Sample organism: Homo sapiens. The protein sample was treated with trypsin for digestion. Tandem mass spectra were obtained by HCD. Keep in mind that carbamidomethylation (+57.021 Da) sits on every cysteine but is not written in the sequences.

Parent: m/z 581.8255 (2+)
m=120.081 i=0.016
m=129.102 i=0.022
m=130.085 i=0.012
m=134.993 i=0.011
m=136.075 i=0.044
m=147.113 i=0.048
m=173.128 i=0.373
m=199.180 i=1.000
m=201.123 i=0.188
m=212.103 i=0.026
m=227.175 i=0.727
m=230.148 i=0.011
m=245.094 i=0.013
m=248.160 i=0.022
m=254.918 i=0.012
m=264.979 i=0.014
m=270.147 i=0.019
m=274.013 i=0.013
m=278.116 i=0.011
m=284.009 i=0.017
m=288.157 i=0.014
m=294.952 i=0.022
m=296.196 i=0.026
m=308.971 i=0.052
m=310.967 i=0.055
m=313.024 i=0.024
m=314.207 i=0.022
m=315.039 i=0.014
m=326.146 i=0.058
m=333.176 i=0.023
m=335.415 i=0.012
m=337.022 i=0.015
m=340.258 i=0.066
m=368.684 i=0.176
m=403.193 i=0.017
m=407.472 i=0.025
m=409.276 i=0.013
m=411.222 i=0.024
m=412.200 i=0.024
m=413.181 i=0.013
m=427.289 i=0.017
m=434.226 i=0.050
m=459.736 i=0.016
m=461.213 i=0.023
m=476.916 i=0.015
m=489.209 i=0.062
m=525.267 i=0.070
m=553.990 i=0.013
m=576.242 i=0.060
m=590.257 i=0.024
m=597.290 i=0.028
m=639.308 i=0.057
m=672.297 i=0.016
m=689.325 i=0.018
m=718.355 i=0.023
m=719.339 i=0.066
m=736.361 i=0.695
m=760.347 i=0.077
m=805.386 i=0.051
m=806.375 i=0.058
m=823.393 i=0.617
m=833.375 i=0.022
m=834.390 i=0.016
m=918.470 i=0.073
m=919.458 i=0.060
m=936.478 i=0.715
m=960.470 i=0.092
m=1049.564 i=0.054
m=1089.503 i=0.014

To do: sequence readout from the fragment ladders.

For the precursor at m/z 581.8255 in charge state 2+, the neutral mass is 1161.636 Da.

y-ion ladder, read starting at the C-terminus, from H2O plus a proton (19.018):
y1 147.113: +128.095 = K
y2 248.160: +101.047 = T
y3 411.222: +163.062 = Y
y4 525.267: +114.045 = N
y5 639.308: +114.041 = N
y6 736.361: +97.053 = P
y7 823.393: +87.032 = S
y8 936.478: +113.085 = L/I
y9 1049.564: +113.086 = L/I
The whole peptide (MH+) lies 113.08 above the last y ion, matching L/I

b fragments, read from the N-terminus, starting with one proton (1.007):
b2 227.175: +226.168 = a gap consistent with L/I + L/I
b3 340.258: +113.083 = L/I
b4 427.289: +87.031 = S

The peptide LLLSPNNYTK is the match, with a theoretical mass of 1161.639 Da. The steps do not tell L from I, so the letters chosen there are not shown by the ladders.

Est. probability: 99%
Fragment matches: 129.102 y1-H2O, 130.085 y1-NH3, 136.075 Y immonium, 147.113 y1, 173.128 LS-CO internal, 199.180 a2, 201.123 LS internal, 212.103 PN internal, 227.175 b2, 230.148 y2-H2O, 248.160 y2, 296.196 LLS-H2O internal, 314.207 LLS internal, 326.146 PNN internal, 340.258 b3, 368.684 y6++, 403.193 y7-H2O++, 409.276 b4-H2O, 411.222 y3, 412.200 y7++, 427.289 b4, 459.736 y8-H2O++, 489.209 PNNY internal, 525.267 y4, 590.257 PNNYT internal, 639.308 y5, 718.355 y6-H2O, 719.339 y6-NH3, 736.361 y6, 805.386 y7-H2O, 823.393 y7, 918.470 y8-H2O, 919.458 y8-NH3, 936.478 y8, 1049.564 y9